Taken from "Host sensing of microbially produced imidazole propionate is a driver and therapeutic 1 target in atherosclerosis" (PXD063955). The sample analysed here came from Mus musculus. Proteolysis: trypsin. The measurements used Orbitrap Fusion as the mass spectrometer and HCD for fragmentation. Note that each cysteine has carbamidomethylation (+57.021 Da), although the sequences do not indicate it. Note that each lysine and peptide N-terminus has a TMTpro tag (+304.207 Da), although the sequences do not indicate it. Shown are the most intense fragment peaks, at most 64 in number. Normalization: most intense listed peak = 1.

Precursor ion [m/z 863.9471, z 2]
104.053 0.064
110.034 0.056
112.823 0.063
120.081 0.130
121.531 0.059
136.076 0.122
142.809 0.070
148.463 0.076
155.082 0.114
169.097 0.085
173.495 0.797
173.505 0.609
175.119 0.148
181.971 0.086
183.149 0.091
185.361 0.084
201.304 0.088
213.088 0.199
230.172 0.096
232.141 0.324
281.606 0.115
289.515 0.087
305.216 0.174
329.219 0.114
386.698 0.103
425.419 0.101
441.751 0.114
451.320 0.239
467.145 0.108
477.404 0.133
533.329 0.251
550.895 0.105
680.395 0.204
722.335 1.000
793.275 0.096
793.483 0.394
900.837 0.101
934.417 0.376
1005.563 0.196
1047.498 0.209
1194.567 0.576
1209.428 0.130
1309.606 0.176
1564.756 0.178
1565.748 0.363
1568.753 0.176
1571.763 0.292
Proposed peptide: LDFLPDMMVEGR
Certainty: 99%
Mods: only the fixed ones; Precursor error: +2.4 ppm; Cleavages seen: 7 of 11; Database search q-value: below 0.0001; Measured neutral mass: 1725.880 Da; Order not shown by the fragments: P5-D6, M7-E10
Annotation: y6 = 722.34; y10 = 1194.57; b4 = 793.48; y8 = 934.42; y2 = 232.14; b2 = 533.33; y9 = 1047.50; b3 = 680.40; int(PD) = 213.09; b6 = 1005.56; y11 = 1309.61; tag ion = 305.22; y1 = 175.12; F immonium = 120.08; M immonium = 104.05